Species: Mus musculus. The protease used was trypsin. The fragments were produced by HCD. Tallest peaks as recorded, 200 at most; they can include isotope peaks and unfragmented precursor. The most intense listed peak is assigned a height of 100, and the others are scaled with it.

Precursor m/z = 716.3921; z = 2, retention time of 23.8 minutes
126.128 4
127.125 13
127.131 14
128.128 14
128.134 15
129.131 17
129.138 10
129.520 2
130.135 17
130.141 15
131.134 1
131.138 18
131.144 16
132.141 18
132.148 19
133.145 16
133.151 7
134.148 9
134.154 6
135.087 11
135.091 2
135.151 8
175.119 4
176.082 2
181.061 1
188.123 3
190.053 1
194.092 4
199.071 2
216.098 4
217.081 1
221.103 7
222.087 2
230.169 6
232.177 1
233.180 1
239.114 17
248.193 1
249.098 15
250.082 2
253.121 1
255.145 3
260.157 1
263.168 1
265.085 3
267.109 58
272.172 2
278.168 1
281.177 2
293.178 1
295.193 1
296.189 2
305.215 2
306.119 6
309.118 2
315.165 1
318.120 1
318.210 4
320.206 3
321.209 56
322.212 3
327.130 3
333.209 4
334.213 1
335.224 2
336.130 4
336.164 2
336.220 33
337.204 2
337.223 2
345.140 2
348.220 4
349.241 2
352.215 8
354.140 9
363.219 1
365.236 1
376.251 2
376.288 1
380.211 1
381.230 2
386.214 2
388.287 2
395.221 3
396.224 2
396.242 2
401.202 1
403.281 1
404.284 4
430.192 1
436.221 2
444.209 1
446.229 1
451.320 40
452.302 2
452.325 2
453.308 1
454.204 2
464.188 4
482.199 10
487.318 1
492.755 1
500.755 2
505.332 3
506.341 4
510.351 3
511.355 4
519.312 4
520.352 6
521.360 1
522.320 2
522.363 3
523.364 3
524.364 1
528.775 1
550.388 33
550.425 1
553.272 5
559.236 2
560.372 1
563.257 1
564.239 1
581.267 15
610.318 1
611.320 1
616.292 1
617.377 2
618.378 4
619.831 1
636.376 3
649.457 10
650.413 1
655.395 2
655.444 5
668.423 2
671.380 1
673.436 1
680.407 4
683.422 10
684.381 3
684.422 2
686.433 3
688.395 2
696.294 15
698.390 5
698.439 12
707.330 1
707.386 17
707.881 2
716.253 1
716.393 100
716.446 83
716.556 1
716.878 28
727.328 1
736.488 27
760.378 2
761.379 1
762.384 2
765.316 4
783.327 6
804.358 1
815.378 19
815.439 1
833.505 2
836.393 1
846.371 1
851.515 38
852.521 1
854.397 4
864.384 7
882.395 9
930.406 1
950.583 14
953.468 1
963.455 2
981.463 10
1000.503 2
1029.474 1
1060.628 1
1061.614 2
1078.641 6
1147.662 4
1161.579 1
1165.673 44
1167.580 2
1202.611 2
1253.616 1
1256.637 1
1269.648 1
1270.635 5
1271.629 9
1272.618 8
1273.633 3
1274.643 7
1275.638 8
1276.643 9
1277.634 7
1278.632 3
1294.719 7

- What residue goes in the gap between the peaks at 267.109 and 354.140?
  The residue matching the gap of 87.031 is serine (S), residue mass 87.032.

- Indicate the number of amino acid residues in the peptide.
  Number of residues: 10.

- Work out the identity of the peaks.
  126.128: tag reporter | 127.125: tag reporter | 127.131: tag reporter | 128.128: tag reporter | 128.134: tag reporter | 129.131: tag reporter | 129.138: tag reporter | 130.135: tag reporter | 130.141: tag reporter | 131.134: tag reporter | 131.138: tag reporter | 131.144: tag reporter | 132.141: tag reporter | 132.148: tag reporter | 133.145: tag reporter | 133.151: tag reporter | 134.148: tag reporter | 134.154: tag reporter | 135.151: tag reporter | 199.071: ES-H2O internal | 216.098: SQ internal | 217.081: ES internal | 239.114: a2 | 249.098: b2-H2O | 267.109: b2 | 305.215: whole tag | 315.165: SQV internal | 327.130: ESQ-H2O internal | 336.130: b3-H2O | 345.140: ESQ internal | 354.140: b3 | 401.202: VDSV internal | 430.192: SQVD internal | 444.209: ESQV internal | 451.320: y1 | 452.325: y1 isotope | 454.204: a4 | 464.188: b4-H2O | 482.199: b4 | 550.388: y2 | 553.272: a5 | 563.257: b5-H2O | 564.239: b5-NH3 | 581.267: b5 | 649.457: y3 | 696.294: b6 | 707.386: precursor-H2O 2+ | 707.881: precursor-H2O 2+ isotope | 716.393: precursor 2+ | 736.488: y4 | 765.316: b7-H2O | 783.327: b7 | 833.505: y5-H2O | 851.515: y5 | 852.521: y5 isotope | 854.397: a8 | 864.384: b8-H2O | 882.395: b8 | 950.583: y6 | 953.468: a9 | 963.455: b9-H2O | 981.463: b9 | 1060.628: y7-H2O | 1061.614: y7-NH3 | 1078.641: y7 | 1147.662: y8-H2O | 1165.673: y8 | 1294.719: y9

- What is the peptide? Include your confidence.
  HESQVDSVVK(tmtpro)
Est. probability: 0.99